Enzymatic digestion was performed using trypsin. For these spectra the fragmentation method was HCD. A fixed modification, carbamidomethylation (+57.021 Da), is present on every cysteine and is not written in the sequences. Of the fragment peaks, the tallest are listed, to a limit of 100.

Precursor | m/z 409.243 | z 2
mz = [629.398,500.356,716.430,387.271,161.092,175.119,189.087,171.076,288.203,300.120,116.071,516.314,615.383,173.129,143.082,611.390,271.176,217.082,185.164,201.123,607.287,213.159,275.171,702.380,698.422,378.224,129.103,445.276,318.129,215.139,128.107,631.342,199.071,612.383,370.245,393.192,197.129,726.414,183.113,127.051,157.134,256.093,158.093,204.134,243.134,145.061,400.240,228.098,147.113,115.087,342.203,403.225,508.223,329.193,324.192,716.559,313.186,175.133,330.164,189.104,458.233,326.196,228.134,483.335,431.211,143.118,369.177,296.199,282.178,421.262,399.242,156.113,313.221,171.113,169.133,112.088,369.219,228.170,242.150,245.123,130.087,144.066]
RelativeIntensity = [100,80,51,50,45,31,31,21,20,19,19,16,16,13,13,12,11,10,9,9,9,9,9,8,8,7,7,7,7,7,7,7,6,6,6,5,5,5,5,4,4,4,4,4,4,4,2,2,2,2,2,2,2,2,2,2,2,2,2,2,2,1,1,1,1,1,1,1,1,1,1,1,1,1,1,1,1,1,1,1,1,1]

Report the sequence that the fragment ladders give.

The precursor at m/z 409.243, charge 2+, has a neutral mass of 816.471 Da.

The y ions, taken from the C-terminus, build up from water plus a proton (19.018):
y1 175.119: +156.101 = R
y2 288.203: +113.084 = L/I
y3 387.271: +99.068 = V
y4 500.356: +113.085 = L/I
y5 629.398: +129.042 = E
y6 716.430: +87.032 = S
What remains between the final y ion and the whole peptide (MH+)? 101.05 = T

b-ion series, N-terminus onward, starting at 1.007 (a proton):
b2 189.087: +188.080 = a gap that could be G + M, or S + T
b3 318.129: +129.042 = E
b4 431.211: +113.082 = L/I
Spacing between the final b ion and MH+ minus water: 368.26 = a gap that this step does not resolve

This spectrum was matched to TSEIVLR, which has a computed mass of 816.471 Da. The ladders do not distinguish L from I.

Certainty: very high
Fragment assignments:
| m/z | ion |
|---|---|
| 112.088 | R-NH3 immonium |
| 158.093 | y(1)-NH3 |
| 161.092 | a(2) |
| 171.076 | b(2)-H2O |
| 175.119 | y(1) |
| 185.164 | int IV-CO |
| 189.087 | b(2) |
| 199.071 | int SE-H2O |
| 213.159 | int IV |
| 215.139 | int EI-CO |
| 217.082 | int SE |
| 243.134 | int EI |
| 271.176 | y(2)-NH3 |
| 288.203 | y(2) |
| 300.120 | b(3)-H2O |
| 318.129 | b(3) |
| 324.192 | int EIV-H2O |
| 330.164 | int SEI |
| 342.203 | int EIV |
| 370.245 | y(3)-NH3 |
| 387.271 | y(3) |
| 400.240 | precursor-H2O++ |
| 431.211 | b(4) |
| 500.356 | y(4) |
| 611.390 | y(5)-H2O |
| 629.398 | y(5) |
| 698.422 | y(6)-H2O |
| 716.430 | y(6) |